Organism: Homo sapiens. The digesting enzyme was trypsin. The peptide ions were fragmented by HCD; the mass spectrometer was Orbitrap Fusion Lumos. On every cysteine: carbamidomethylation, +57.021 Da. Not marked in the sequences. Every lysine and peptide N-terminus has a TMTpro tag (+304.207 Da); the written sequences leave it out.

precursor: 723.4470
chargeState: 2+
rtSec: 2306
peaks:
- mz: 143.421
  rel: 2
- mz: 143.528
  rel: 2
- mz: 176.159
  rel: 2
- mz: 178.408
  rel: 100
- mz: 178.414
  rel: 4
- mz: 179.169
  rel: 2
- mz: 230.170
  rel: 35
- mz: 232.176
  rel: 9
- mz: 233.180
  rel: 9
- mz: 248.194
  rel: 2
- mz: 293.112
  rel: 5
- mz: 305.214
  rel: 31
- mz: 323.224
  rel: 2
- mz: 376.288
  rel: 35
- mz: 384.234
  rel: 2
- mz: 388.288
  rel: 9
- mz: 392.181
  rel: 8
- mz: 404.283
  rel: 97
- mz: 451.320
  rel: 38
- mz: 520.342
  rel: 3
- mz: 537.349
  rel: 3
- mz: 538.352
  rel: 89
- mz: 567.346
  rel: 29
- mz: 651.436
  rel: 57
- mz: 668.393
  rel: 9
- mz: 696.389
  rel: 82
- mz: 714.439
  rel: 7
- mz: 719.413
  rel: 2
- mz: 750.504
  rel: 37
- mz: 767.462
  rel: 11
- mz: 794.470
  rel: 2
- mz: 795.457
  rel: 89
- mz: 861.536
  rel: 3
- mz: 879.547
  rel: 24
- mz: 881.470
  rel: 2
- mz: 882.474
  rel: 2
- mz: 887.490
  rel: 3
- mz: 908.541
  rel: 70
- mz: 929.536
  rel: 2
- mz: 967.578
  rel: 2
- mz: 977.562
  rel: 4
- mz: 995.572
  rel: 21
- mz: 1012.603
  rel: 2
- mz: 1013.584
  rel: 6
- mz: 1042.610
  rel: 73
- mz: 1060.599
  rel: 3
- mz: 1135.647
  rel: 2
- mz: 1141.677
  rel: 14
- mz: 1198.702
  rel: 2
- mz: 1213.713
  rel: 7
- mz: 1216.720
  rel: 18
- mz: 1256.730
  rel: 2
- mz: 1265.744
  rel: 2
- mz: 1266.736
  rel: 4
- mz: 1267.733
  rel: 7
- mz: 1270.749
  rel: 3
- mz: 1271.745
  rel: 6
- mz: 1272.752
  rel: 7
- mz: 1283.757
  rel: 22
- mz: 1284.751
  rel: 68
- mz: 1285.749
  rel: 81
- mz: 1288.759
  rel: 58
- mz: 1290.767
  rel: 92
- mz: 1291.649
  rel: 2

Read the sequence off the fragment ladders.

The precursor appears at m/z 723.4470 with charge 2+; its neutral mass is 1444.879 Da.

The y ladder begins at 19.018 (water plus a proton) and is read from the C-terminus:
y1 451.320: +432.302 = K(+304.21)
y2 538.352: +87.032 = S
y3 651.436: +113.084 = L/I
y4 750.504: +99.068 = V
y5 879.547: +129.043 = E
y6 1042.610: +163.063 = Y
Taking the last y ion from MH+ leaves 403.28 = V with the terminal +304.21

b ladder (N-terminus first), start = proton (1.007):
b1 404.283: +403.276 = V with the terminal +304.21
b2 567.346: +163.063 = Y
b3 696.389: +129.043 = E
b4 795.457: +99.068 = V
b5 908.541: +113.084 = L/I
b6 995.572: +87.031 = S
Gap from the last b ion to MH+ - H2O: 432.30 = K(+304.21)

With a calculated mass of 1444.879 Da, VYEVISK is the matched peptide. Telling L from I takes more than these masses.

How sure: 0.99
Fragment ions:
- int. YE, 293.112
- tag ion, 305.214
- a1, 376.288
- int. YEV, 392.181
- b1, 404.283
- y1, 451.320
- y2-18, 520.342
- y2, 538.352
- b2, 567.346
- y3, 651.436
- a3, 668.393
- b3, 696.389
- precursor-18(2+), 714.439
- y4, 750.504
- a4, 767.462
- b4, 795.457
- y5-18, 861.536
- y5, 879.547
- b5, 908.541
- a6, 967.578
- b6-18, 977.562
- b6, 995.572
- y6, 1042.610